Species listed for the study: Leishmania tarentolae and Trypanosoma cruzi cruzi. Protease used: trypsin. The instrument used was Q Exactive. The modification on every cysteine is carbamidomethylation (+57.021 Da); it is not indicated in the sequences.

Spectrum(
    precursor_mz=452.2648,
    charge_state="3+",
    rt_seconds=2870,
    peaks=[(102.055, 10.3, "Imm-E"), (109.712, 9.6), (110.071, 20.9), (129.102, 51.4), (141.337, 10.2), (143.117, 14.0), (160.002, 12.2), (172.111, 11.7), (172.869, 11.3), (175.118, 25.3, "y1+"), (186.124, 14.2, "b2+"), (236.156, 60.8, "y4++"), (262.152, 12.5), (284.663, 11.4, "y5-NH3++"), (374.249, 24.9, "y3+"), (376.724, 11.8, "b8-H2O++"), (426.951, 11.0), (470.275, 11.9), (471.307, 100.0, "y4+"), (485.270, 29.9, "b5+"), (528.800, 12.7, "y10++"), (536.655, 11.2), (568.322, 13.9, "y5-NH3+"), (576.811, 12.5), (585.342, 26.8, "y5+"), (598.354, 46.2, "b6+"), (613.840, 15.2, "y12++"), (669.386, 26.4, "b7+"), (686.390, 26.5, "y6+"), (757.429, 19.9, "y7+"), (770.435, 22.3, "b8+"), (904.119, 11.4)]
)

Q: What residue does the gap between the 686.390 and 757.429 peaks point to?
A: The residue matching the gap of 71.039 is alanine (A), residue mass 71.037.

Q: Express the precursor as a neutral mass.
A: The value is 1353.773 Da, the product of (m/z − 1.00728) and 3.

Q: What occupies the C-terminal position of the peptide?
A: It is arginine (R).

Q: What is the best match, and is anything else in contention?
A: KGLEGLATNPAKR
Confidence in the match: firm
Runners-up: none